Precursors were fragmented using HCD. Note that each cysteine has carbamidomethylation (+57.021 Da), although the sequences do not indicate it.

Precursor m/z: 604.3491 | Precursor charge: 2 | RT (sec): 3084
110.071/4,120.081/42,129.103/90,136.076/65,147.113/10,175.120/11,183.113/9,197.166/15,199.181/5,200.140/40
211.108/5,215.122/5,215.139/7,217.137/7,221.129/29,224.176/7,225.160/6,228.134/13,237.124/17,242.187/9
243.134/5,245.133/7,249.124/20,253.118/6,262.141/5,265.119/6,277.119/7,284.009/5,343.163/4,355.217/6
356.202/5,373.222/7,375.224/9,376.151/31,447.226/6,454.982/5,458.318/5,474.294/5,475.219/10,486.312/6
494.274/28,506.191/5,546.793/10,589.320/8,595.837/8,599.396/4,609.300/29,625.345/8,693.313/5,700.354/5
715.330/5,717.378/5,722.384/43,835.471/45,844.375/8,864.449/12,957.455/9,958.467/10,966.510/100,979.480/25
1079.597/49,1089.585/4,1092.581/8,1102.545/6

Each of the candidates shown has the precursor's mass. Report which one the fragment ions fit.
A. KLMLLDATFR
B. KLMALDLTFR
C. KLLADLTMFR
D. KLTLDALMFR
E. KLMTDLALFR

KLMLLDATFR, labeled A. Matched b and y ions stand at 10 for A, 6 for B, 4 for C, 4 for D and 6 for E.

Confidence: secure, 99%
Peak identities: 175.120 -> y1; 494.274 -> y4; 609.300 -> y5; 722.384 -> y6; 835.471 -> y7; 966.510 -> y8; 1079.597 -> y9; 242.187 -> b2; 486.312 -> b4; 599.396 -> b5; 224.176 -> b2-H2O; 225.160 -> b2-NH3; 355.217 -> b3-H2O; 356.202 -> b3-NH3; 458.318 -> a4; 595.837 -> p-NH3²⁺; 217.137 -> internal LM-CO; 221.129 -> internal TF-CO; 245.133 -> internal LM; 249.124 -> internal TF; 120.081 -> imm F